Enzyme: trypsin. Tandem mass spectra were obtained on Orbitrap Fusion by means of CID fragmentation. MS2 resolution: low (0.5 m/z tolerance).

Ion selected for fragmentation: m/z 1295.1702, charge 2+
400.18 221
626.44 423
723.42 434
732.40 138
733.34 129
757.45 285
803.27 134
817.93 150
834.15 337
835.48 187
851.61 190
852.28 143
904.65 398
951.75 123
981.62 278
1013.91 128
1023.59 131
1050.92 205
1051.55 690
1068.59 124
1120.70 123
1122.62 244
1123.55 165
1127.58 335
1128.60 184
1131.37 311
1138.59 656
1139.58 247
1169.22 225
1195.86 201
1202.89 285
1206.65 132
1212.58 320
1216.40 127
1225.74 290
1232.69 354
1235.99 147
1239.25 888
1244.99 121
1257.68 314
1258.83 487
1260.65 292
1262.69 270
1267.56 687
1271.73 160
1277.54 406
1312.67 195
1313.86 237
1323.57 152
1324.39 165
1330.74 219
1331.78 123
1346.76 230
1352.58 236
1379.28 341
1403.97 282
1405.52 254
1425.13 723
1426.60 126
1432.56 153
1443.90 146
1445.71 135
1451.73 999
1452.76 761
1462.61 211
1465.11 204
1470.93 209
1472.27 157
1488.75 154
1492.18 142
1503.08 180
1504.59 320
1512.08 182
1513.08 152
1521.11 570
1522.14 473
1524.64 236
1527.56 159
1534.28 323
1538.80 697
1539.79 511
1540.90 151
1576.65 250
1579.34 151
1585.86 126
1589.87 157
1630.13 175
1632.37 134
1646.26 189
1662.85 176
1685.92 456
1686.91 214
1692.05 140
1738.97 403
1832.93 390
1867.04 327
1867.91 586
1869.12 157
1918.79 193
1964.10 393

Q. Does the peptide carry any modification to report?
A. Yes. Modification list: a TMT 6/10/11-plex tag on the N-terminus.

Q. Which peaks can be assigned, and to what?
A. 723.42 y7 | 851.61 y8 +Q | 1127.58 y10 +FE | 1451.73 y13 +PQV | 1538.80 y14 +S | 1685.92 y15 +F | 1832.93 y16 +F | 1131.37 y20^2 | 400.18 b2 +(tmt)-VA | 757.45 b5 +PEM | 904.65 b6 +F | 1051.55 b7 +F | 1138.59 b8 +S | 1738.97 b13 | 1867.04 b14 +Q | 1120.70 b8-H2O | 1346.76 b10-NH3 | 1445.71 b11-NH3 | 1023.59 a7 | 626.44 y6 or b4 | 1964.10 y17 or b15 | 1128.60 y10 iso1 | 1139.58 b8 iso1 | 1452.76 y13 iso1 | 1539.79 y14 iso1 | 1686.91 y15 iso1

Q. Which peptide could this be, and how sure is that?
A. (tmt)-VAPEMFFSPQVFEQPGPSIPR (0.99)